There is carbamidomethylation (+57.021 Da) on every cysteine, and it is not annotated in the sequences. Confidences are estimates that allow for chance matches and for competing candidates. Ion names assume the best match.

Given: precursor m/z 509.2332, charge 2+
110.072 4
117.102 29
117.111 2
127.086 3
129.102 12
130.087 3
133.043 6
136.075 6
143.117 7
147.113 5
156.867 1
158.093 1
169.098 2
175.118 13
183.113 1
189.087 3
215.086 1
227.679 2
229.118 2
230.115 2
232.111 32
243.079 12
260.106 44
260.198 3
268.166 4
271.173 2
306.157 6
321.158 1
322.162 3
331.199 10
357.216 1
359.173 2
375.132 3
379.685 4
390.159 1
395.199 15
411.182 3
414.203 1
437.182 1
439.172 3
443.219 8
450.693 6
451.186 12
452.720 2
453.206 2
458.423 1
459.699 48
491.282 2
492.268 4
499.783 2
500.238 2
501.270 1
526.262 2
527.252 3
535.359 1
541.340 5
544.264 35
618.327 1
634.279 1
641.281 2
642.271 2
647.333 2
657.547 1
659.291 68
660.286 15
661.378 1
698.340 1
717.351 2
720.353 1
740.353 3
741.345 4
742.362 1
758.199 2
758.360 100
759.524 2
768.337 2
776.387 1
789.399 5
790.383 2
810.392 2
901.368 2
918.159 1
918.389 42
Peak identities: 110.072 -> imm. H; 133.043 -> imm. C(cam); 158.093 -> y1-NH3; 175.118 -> y1; 232.111 -> a2; 260.106 -> b2; 306.157 -> y2; 359.173 -> b3; 375.132 -> int. CVD; 379.685 -> y6++; 443.219 -> y3; 450.693 -> y7-H2O++; 451.186 -> y7-NH3++; 453.206 -> int. VDTH; 459.699 -> y7++; 544.264 -> y4; 641.281 -> y5-H2O; 642.271 -> y5-NH3; 659.291 -> y5; 740.353 -> y6-H2O; 758.360 -> y6; 901.368 -> y7-NH3; 918.389 -> y7
Proposed sequence: VCVDTHMR
Reliability: 99%
Molecular formula: C40H68N14O13S2
Monoisotopic mass: 1016.4532 Da
Precursor mass error: -1.3 ppm
Explained intensity: 67%
Cleavages seen: 7 of 7
Precursor neutral mass: 1016.452 Da

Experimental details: Sample: Homo sapiens. Sample details: material: colon biopsy tissue; clinical group: severe ulcerative colitis; treatment: none (no infliximab history). Digested with trypsin. Spectra from Orbitrap Exploris 480, fragmentation method HCD.